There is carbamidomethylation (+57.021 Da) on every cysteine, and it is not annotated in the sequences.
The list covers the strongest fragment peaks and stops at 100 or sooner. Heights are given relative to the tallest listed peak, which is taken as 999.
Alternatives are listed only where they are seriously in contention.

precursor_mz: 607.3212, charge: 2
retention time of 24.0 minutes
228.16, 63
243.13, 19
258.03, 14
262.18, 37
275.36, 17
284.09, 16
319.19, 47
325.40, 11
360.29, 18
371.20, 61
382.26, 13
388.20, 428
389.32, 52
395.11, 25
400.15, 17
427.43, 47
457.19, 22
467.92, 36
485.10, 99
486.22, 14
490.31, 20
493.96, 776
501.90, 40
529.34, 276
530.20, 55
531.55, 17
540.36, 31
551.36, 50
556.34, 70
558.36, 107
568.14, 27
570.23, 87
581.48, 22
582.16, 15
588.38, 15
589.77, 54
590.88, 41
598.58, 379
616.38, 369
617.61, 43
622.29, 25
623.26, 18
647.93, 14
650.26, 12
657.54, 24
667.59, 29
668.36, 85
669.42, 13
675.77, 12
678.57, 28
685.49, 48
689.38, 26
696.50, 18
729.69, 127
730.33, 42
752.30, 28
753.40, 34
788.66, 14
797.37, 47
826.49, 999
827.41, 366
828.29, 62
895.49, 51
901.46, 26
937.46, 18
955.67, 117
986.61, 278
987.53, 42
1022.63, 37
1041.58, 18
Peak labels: b2 = 228.16 | y2 = 262.18 | y3 = 319.19 | b3-NH3 = 371.20 | b3 = 388.20 | b3 M+1 = 389.32 | a4 = 457.19 | b4 = 485.10 | b4 M+1 = 486.22 | y9++ = 493.96 | y5 = 529.34 | y5 M+1 = 530.20 | parent-H2O++ = 598.58 | y6 = 616.38 | b6-NH3 = 668.36 | b6-NH3 M+1 = 669.42 | b6 = 685.49 | y8 = 826.49 | y8 M+1 = 827.41 | b8 = 895.49 | y9 = 986.61 | y9 M+1 = 987.53
Plausible peptides:
* LNCPISPIGSR: 99%
Molecular formula: C51H88N16O16S; Mass error: -0.5 ppm; Matched intensity: 73%; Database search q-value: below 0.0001; Protein's organism: Eubacterium limosum; Residues whose order the peaks leave open: L1-N2, P7-I8, S10-R11

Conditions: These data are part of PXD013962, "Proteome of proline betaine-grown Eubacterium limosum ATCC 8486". Sample origin: Eubacterium limosum. The study asks which enzymes let the human gut acetogen Eubacterium limosum demethylate proline betaine to N-methyl proline. Cells grown on defined medium with proline betaine were profiled by proteomics, and the proteomes were compared with lactate-grown cells to find the proline betaine:tetrahydrofolate methyltransferase system. Sample conditions: strain: ATCC 8486; material: cells; medium: defined medium with 50 mM proline betaine; treatment: growth substrate proline betaine. Proteolysis: trypsin. Analysis was carried out on Orbitrap Fusion. Fragment tolerance: 0.5 m/z.